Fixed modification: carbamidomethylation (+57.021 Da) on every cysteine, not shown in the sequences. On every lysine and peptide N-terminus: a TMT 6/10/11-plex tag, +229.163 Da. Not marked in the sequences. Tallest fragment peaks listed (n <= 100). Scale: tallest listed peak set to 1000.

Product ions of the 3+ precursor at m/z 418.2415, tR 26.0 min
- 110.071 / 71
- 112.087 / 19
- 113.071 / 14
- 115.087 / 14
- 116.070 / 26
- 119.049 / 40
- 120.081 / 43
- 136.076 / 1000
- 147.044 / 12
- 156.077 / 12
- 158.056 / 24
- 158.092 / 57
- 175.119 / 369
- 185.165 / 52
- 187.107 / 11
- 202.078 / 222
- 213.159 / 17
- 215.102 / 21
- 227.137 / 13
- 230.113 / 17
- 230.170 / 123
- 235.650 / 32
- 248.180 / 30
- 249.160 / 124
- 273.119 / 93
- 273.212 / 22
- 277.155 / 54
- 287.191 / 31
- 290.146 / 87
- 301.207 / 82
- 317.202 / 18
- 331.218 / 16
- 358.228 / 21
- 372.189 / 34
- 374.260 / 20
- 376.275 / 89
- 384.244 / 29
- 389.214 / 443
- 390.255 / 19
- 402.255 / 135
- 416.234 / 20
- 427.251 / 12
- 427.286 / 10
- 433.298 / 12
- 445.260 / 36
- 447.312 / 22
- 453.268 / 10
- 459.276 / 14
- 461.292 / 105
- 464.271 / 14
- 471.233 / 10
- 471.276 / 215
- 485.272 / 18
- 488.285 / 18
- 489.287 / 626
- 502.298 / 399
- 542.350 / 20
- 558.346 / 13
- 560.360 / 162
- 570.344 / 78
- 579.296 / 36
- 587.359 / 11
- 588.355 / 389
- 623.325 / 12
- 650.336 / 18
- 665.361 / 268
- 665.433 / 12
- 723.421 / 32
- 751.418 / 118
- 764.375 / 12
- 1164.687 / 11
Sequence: ATSVYLVDR - 99%
Elemental formula: C53[13C]4H94N13[15N]O17
Calculated monoisotopic mass: 1251.7026 Da
Precursor error: +0.1 ppm
Matched intensity: 83%
Bonds covered: 8 of 8
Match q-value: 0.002
Precursor neutral mass: 1251.703 Da
Order taken from the database: none
Marked peaks:
immonium Y	136.076
b3+	489.287
y3+	389.214
y4+	502.298
b4+	588.355
y1+	175.119
y5+	665.361
b3-H2O+	471.276
a4+	560.360
b2+	402.255
YL-CO internal	249.160
cleaved tag	230.170
b5+	751.418
a3+	461.292
y2-NH3+	273.119
y2+	290.146
b1+	301.207
b4-H2O+	570.344
y1-NH3+	158.092
YL internal	277.155
LV-CO internal	185.165
y3-NH3+	372.189
a5+	723.421
b2-H2O+	384.244
a1+	273.212
VD internal	215.102
a2+	374.260
immonium R-NH3	112.087
y4-NH3+	485.272
LV internal	213.159
SV internal	187.107

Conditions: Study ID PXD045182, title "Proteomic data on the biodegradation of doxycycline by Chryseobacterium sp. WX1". Taxon: Chryseobacterium sp. P567. Sample details: strain: WX1; material: cells; time: 24 h; medium: doxycycline degradation medium. Proteolytic enzyme: trypsin. The instrument in this experiment was Orbitrap Exploris 480; ions were fragmented by HCD.